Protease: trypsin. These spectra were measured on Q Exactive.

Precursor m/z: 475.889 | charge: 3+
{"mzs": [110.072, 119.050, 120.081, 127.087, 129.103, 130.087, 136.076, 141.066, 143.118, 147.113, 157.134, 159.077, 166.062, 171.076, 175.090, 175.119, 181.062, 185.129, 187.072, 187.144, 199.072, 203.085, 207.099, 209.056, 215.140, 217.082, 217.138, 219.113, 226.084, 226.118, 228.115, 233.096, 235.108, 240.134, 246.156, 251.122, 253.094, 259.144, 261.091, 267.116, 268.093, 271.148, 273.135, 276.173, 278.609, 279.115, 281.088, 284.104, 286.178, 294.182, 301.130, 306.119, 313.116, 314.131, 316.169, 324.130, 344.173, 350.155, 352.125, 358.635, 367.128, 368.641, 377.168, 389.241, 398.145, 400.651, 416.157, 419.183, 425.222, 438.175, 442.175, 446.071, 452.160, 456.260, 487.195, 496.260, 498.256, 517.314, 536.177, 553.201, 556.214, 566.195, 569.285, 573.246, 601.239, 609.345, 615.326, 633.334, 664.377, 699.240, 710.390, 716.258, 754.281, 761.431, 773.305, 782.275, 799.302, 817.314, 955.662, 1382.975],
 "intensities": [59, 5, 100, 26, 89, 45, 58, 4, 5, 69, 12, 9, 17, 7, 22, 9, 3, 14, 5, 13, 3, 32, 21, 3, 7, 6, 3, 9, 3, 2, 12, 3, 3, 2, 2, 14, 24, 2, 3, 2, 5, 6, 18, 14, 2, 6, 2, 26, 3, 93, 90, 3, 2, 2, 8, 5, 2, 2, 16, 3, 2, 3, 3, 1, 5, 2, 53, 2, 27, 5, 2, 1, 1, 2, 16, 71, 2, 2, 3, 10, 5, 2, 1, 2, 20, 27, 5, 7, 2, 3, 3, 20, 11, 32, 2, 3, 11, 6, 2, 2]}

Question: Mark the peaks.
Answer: 147.11 y1+ +K | 294.18 y2+ +F | 425.22 y3+ +M | 496.26 y4+ +A | 609.35 y5+ +I | 710.39 y6+ +T | 301.13 b2+ +YH | 416.16 b3+ +D | 487.20 b4+ +A | 601.24 b5+ +N | 716.26 b6+ +D | 358.64 b6++ | 817.31 b7+ +T | 129.10 y1-H2O+ | 130.09 y1-NH3+ | 276.17 y2-H2O+ | 398.15 b3-H2O+ | 699.24 b6-NH3+ | 799.30 b7-H2O+ | 400.65 b7-NH3++ | 273.14 a2+ | 573.25 a5+ | 157.13 int(IA-CO) | 159.08 int(DA-CO) | 175.09 int(AM-CO) | 185.13 int(IA) | 187.07 int(DA) | 187.14 int(TI-CO) | 199.07 int(DT-H2O) | 203.09 int(AM) | 215.14 int(TI) | 217.08 int(DT) | 251.12 int(MF-CO) | 253.09 int(HD) | 279.12 int(MF) | 286.18 int(TIA) | 316.17 int(IAM) | 324.13 int(HDA) | 350.16 int(AMF) | 438.18 int(HDAN) | 110.07 H immonium | 120.08 F immonium | 136.08 Y immonium

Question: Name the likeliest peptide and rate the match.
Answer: YHDANDTIAMFK
Probability: 99%
Runners-up: none

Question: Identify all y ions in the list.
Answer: y1, y2, y3, y4, y5 and y6.

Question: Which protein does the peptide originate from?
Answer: Cell division protein DedD (FUT82_00650, A0A0B7GUI1, Treponema phagedenis), residues 135 to 146.

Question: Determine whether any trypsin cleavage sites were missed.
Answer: Zero.